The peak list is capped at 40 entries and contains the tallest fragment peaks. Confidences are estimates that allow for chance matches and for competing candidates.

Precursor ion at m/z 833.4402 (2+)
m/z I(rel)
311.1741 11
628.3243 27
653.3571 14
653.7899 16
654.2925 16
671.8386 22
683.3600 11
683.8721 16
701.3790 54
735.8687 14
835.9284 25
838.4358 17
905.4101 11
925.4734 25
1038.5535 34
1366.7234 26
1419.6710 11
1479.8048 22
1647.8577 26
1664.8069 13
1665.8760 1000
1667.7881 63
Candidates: {"GELTQVLSHPTGGIEK": "90%"}
Error: -4.5 ppm
Backbone bonds with an ion: 6 of 15
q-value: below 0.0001
Protein match: Pseudouridine synthase (Amuc_0242, B2UMD6)
Precursor neutral mass: 1664.866 Da
Annotated peaks: 701.3790 -> y7; 838.4358 -> y8 +H; 925.4734 -> y9 +S; 1038.5535 -> y10 +L; 1366.7234 -> y13 +TQV; 683.8721 -> y13++; 1479.8048 -> y14 +L; 628.3243 -> b6; 683.3600 -> y7-H2O; 1665.8760 -> p

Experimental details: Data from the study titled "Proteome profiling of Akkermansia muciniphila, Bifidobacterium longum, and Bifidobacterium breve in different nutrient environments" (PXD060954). The sample derives from Akkermansia muciniphila ATCC BAA-835. Conditions of this sample: strain: ATCC BAA-835; treatment: monoculture; medium: BHI base medium; material: cell pellet; time: 24 h. For digestion, trypsin was used. Mass spectrometer used: timsTOF Pro.